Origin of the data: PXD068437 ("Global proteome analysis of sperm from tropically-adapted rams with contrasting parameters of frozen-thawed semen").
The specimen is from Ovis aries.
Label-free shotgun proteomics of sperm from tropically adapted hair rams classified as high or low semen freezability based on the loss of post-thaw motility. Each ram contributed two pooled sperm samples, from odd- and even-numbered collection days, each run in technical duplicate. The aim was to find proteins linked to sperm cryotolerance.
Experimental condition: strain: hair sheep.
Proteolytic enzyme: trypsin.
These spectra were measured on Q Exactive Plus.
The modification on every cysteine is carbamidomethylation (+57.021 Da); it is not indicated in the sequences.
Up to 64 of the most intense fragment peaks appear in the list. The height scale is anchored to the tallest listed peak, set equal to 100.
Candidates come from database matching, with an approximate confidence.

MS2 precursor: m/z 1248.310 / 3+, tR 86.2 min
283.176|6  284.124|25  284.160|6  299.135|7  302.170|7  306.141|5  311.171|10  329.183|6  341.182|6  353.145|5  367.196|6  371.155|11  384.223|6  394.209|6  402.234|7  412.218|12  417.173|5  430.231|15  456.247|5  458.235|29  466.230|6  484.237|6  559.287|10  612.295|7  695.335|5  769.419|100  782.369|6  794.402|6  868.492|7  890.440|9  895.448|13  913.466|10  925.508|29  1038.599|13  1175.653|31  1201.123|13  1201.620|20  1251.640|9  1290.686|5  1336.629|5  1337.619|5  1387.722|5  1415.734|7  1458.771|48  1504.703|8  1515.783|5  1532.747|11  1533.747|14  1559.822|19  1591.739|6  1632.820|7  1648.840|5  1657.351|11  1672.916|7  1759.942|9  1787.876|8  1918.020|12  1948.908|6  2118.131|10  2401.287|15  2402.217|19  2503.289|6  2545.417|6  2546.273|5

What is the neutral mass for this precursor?
3741.908 Da [(m/z − 1.00728) × 3].

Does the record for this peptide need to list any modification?
Modifications to report: none.

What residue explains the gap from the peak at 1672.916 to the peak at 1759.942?
Taking the difference yields 87.026, in agreement with serine (S), residue mass 87.032.

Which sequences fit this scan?
GASLTPADSLGASLTPADSLGTSLTPADHLGVPLTPADR
Probability correct: 0.99

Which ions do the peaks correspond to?
* 458.235 = y4
* 559.287 = y5
* 769.419 = y7
* 868.492 = y8
* 925.508 = y9
* 1038.599 = y10
* 1175.653 = y11
* 1290.686 = y12
* 1458.771 = y14
* 1559.822 = y15
* 1672.916 = y16
* 1759.942 = y17
* 1918.020 = y19
* 2118.131 = y21
* 1201.123 = y24(2+)
* 1251.640 = y25(2+)
* 1415.734 = y29(2+)
* 1515.783 = y31(2+)
* 1657.351 = y34(2+)
* 329.183 = b4
* 430.231 = b5
* 913.466 = b10
* 1648.840 = y34-NH3(2+)
* 311.171 = b4-H2O
* 412.218 = b5-H2O
* 695.335 = b8-H2O
* 782.369 = b9-H2O
* 895.448 = b10-H2O
* 402.234 = a5
* 284.124 = internal PAD
* 284.160 = internal SLT-H2O
* 302.170 = internal SLT
* 371.155 = internal PADS
* 1201.620 = y24(2+) isotope

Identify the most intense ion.
The annotation at m/z 769.419 is y7, which stands for the last 7 residues (PLTPADR), charge 1+.

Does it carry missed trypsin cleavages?
No, none.

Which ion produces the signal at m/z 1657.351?
The ion y34(2+) accounts for m/z 1657.351: the last 34 residues (PADSLGASLTPADSLGTSLTPADHLGVPLTPADR), charge 2+.